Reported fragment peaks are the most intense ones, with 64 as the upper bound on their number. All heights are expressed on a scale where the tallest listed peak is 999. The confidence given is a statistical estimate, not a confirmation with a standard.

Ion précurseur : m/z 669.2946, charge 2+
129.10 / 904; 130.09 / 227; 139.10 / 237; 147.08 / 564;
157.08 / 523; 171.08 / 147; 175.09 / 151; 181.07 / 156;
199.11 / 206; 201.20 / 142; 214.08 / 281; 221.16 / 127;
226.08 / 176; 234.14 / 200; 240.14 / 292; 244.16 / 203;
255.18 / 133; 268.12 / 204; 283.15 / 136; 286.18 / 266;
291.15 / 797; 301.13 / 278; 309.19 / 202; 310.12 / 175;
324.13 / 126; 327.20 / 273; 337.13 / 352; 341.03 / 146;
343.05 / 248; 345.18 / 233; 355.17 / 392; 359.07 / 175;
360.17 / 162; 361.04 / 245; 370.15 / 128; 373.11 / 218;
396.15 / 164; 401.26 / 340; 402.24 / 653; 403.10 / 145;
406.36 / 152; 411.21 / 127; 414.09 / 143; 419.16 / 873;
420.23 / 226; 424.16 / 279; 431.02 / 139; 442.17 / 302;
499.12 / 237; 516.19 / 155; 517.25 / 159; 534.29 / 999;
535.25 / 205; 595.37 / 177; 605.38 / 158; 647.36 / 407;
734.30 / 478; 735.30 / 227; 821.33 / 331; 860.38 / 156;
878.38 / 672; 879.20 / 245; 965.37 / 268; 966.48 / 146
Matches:
#1 [Gln->pyro-Glu]-QSSSSGSSIDQGSK - confident, 99%
Chemical formula: C51H84N16O26
Calculated monoisotopic mass: 1336.5743 Da
From protein: Spartin (Spart, Q8R1X6)
Position in protein: 369-382
Order not shown by the fragments: Q1-S2
Peak labels: 534.29 = y5, 129.10 = y1-H2O, 419.16 = y4, 291.15 = y3, 878.38 = y9, 147.08 = y1, 734.30 = y7, 647.36 = y6, 355.17 = b4-H2O, 821.33 = y8, 442.17 = b5-H2O, 965.37 = y10, 286.18 = b3, 879.20 = y9 isotope, 499.12 = b6-H2O, 345.18 = a4, 735.30 = y7 isotope, 420.23 = y4 isotope, 373.11 = b4, 199.11 = b2, 535.25 = y5 isotope, 268.12 = b3-H2O, 234.14 = y2, 517.25 = b6, 860.38 = y9-H2O, 181.07 = b2-H2O, 516.19 = y5-H2O, 171.08 = a2, 966.48 = y10 isotope, 411.21 = y8++

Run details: Sampled organism(s): Mus musculus. Sample details: material: spinal cord lysate; extract: SDS-PAGE gel slice, in-gel trypsin digest. The data come from Orbitrap Fusion Lumos. Fragment m/z values are accurate only to about 0.5.